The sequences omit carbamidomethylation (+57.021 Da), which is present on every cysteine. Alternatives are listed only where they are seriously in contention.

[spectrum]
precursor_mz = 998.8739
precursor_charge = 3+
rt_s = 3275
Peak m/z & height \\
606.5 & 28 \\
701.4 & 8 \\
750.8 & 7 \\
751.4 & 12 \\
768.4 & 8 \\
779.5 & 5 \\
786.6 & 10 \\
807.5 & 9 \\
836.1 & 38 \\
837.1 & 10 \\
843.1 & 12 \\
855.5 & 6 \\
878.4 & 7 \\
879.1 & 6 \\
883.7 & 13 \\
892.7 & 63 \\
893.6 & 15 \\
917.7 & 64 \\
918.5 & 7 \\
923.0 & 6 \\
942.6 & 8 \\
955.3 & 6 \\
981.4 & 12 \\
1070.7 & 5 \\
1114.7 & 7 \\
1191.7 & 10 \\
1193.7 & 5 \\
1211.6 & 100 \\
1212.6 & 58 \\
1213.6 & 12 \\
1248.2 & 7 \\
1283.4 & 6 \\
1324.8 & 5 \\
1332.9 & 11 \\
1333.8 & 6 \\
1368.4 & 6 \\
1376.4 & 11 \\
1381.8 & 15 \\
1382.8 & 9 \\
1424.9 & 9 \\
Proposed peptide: ALGHGAFGEVYEGLVIGLPGDSSPLQVAIK - high
PTMs: none | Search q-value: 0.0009 | Stretches of unproven order: A1-L14, G20-D21, P24-Q26, A28-I29
What each peak is: y7 768.4; y8 855.5; y9 942.6; y11 1114.7; y12 1211.6; y12^2 606.5; y13 1324.8; y14 1381.8; b14^2 701.4; b15^2 750.8; b16^2 807.5; b17^2 836.1; b18^2 892.7; b22^2 1070.7; b26^2 1283.4; b27^2 1332.9; b29^2 1424.9; y12-H2O 1193.7; b18-H2O^2 883.7; y12 iso1 1212.6; y14 iso1 1382.8

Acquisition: Experimental condition: run type: standard; material: synthetic tryptic peptide pool. Acquired on Orbitrap Fusion ETD with CID. The fragment scans are low resolution (about ±0.5 m/z). No biological sample was used; the peptides were synthesised.